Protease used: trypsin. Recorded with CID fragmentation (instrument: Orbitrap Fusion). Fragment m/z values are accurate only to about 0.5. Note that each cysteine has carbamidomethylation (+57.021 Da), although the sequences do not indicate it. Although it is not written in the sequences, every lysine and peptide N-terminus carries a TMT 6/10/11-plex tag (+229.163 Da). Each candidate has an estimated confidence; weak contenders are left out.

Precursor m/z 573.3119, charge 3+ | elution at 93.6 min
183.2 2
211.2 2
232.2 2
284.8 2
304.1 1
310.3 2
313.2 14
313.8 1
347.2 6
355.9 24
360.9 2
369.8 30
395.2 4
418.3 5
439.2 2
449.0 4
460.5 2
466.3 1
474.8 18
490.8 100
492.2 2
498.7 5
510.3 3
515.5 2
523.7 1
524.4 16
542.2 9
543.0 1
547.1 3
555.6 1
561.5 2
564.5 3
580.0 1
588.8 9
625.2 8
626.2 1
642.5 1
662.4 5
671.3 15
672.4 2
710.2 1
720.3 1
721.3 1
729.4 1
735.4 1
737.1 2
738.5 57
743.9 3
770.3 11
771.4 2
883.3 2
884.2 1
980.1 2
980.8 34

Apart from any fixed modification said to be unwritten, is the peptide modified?
No, nothing to report.

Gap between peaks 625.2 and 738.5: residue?
The spacing comes out at 113.3. That corresponds to leucine or isoleucine (L/I), residue mass 113.1.

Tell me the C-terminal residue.
It is arginine (R).

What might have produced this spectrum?
1. HSNGLPLVEFYGR (0.99)

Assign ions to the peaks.
  232.2 y2
  284.8 b3²⁺
  313.2 b4²⁺
  369.8 b5²⁺
  395.2 y3
  418.3 b6²⁺
  474.8 b7²⁺
  490.8 y8²⁺
  524.4 b8²⁺
  542.2 y4
  588.8 b9²⁺
  625.2 b4
  626.2 b4+i
  662.4 b10²⁺
  671.3 y5
  672.4 y5+i
  738.5 b5
  743.9 b11²⁺
  770.3 y6
  771.4 y6+i
  883.3 y7
  884.2 y7+i
  980.8 y8

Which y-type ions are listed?
y2, y3, y4, y5, y6, y7 and y8.